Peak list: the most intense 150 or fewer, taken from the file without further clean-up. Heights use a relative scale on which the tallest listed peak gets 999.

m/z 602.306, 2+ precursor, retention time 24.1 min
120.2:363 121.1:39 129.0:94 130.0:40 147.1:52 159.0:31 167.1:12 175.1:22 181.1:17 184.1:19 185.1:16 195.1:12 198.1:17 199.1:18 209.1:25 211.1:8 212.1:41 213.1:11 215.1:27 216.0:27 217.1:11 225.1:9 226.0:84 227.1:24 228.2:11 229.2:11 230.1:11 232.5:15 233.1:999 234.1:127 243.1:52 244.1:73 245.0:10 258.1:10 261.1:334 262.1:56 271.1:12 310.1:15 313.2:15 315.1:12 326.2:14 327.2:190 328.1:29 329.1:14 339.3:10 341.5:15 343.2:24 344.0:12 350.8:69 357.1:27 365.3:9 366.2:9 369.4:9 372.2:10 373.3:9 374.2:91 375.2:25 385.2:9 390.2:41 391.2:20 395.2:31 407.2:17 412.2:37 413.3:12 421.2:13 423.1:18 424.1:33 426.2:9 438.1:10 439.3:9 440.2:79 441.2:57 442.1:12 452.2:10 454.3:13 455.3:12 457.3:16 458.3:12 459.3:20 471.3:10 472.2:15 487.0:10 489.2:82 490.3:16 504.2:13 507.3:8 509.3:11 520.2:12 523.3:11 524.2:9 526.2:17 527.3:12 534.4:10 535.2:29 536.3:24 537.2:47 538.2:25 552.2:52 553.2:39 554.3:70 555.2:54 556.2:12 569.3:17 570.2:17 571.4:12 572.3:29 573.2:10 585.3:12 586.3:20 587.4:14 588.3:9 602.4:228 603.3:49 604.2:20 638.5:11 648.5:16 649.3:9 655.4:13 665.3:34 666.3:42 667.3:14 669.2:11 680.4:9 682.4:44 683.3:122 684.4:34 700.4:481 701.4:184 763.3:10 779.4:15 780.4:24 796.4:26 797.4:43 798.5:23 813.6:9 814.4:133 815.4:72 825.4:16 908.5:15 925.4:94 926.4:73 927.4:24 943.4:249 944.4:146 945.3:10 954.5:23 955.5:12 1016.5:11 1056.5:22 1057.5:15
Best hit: FIENPNDLNK
Assignment confidence: confident, 99%
Elemental formula: C53H82N14O18; Share of listed intensity explained: 48%; Bond coverage: 6 of 9; Precursor neutral mass: 1202.597 Da
Fragment matches: 147.1 is y1; 374.2 is y3; 489.2 is y4; 700.4 is y6; 814.4 is y7; 1056.5 is y9; 390.2 is b3; 129.0 is y1-H2O; 357.1 is y3-NH3; 586.3 is y5-NH3; 682.4 is y6-H2O; 683.3 is y6-NH3; 796.4 is y7-H2O; 797.4 is y7-NH3; 233.1 is a2; 261.1 is y2 or b2; 925.4 is b8-H2O or y8-H2O; 943.4 is y8 or b8; 375.2 is y3 13C; 490.3 is y4 13C; 684.4 is y6-NH3 13C; 701.4 is y6 13C; 798.5 is y7-NH3 13C; 815.4 is y7 13C

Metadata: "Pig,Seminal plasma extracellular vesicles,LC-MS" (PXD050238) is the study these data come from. The analysed material came from Sus scrofa domesticus. Proteomics of seminal plasma extracellular vesicles from boars with extremely high or low sperm motility, to find protein biomarkers related to sperm motility. Twelve boars were studied, six per motility group. Recorded for this sample: strain: Yorkshire; material: seminal plasma extracellular vesicles; extract: ultracentrifugation-isolated vesicles, urea lysis, FASP trypsin digest. The protein sample was treated with trypsin for digestion. Acquisition details: instrument Orbitrap Fusion, fragmentation HCD. MS2 resolution: low (0.5 m/z tolerance).